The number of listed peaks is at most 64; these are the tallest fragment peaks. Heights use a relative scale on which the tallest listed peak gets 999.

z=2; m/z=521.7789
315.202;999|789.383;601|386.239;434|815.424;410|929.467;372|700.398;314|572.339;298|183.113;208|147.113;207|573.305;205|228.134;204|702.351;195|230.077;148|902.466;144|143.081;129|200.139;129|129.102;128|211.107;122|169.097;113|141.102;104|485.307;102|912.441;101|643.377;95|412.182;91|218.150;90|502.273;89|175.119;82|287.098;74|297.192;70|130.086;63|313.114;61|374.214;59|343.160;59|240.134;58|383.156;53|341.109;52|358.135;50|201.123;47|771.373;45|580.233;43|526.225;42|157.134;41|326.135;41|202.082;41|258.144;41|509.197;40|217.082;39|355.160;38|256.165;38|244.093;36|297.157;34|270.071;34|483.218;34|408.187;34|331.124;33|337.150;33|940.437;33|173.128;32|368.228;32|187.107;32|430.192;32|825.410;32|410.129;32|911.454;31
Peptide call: INDGASVAPAK
Est. probability: 0.99
PTMs: none
Calculated mass: 1041.5455 Da
Precursor error: -2.1 ppm
Matched intensity: 67%
Cleavages seen: 10 of 10
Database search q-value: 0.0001
Precursor neutral mass: 1041.543 Da
Order not fixed by the main ion series: none
Assignments:
m/z 315.20: y3
m/z 386.24: y4
m/z 815.42: y9
m/z 929.47: y10
m/z 700.40: y8
m/z 572.34: y6
m/z 147.11: y1
m/z 228.13: b2
m/z 230.08: int ND
m/z 200.14: a2
m/z 129.10: y1-H2O
m/z 211.11: b2-NH3
m/z 169.10: int AP
m/z 141.10: int AP-CO
m/z 485.31: y5
m/z 912.44: y10-NH3
m/z 643.38: y7
m/z 218.15: y2
m/z 287.10: int NDG
m/z 297.19: y3-H2O
m/z 130.09: y1-NH3
m/z 343.16: b3
m/z 240.13: int APA
m/z 383.16: b4-NH3
m/z 358.14: int NDGA
m/z 201.12: y2-NH3
m/z 326.14: b3-NH3
m/z 202.08: int ND-CO
m/z 258.14: int ASV
m/z 244.09: int DGA
m/z 331.12: int DGAS
m/z 368.23: y4-H2O
m/z 187.11: int SV
m/z 825.41: b9
m/z 911.45: y10-H2O
Probable second peptide in the scan: AALSEAQAQR, 2+, precursor 522.77. Ions: b2 143.08, y1 175.12, b3 256.17, y3 374.21, y4 502.27, y5 573.31, y6 702.35, y7 789.38, y8 902.47

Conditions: Species of origin: Marchantia polymorpha. The enzyme used for digestion was trypsin. Acquisition details: instrument Orbitrap Exploris 480, fragmentation HCD.